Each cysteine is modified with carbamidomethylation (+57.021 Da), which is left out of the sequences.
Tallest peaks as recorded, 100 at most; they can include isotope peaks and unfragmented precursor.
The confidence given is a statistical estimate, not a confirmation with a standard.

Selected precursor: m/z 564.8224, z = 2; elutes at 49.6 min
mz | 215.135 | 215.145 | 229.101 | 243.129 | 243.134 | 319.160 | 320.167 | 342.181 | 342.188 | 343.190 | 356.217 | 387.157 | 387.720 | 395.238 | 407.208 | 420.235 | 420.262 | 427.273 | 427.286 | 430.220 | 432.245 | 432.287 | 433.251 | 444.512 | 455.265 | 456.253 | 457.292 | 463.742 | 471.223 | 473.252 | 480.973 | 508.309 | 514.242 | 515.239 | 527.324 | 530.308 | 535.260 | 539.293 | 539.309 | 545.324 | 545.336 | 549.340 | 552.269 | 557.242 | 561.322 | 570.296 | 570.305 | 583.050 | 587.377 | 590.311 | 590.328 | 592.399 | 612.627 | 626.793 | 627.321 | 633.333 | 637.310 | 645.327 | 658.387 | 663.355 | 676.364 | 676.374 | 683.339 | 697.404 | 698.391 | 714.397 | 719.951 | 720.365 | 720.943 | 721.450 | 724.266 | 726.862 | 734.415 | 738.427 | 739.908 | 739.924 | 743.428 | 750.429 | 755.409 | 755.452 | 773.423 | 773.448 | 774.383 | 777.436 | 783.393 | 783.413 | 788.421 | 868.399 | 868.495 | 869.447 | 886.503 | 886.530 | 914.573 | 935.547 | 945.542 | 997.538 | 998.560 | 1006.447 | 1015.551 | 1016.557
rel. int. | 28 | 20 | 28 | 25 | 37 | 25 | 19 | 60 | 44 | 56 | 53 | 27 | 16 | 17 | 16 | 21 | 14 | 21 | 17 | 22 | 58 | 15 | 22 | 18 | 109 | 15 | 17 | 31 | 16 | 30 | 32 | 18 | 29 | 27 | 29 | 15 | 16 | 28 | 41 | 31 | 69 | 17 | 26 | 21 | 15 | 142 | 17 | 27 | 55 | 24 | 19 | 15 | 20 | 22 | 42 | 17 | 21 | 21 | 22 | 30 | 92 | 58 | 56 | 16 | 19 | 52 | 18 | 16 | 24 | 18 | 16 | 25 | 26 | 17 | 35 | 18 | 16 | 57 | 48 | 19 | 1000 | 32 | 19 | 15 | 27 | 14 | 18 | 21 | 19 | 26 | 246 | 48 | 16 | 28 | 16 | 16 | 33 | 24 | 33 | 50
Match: IEIPMIIN[+0.9840]GK
ID confidence: 95%
Mods: deamidation on N8
Calculated mass: 1127.6260 Da
Intensity explained: 46%
Residues the ladder does not order: N8-K10
Explained peaks:
215.135: a2
243.134: b2
319.160: y3
356.217: b3
432.245: y4
433.251: y4 M+1
455.265: int(IPMI)
545.324: y5
570.296: int(PMIIN[+0.9840])
627.321: int(PMIIN[+0.9840]G)
676.374: y6
697.404: b6
773.423: y7
886.503: y8
997.538: y9-H2O
1015.551: y9

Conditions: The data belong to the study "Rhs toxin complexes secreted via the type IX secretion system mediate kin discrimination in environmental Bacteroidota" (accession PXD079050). Species of origin: Chryseobacterium nematophagum. The sample: material: culture supernatant (secreted proteins); genotype: wild type; time: overnight culture; extract: TCA precipitation. Proteolysis: trypsin. Source instrument: timsTOF HT.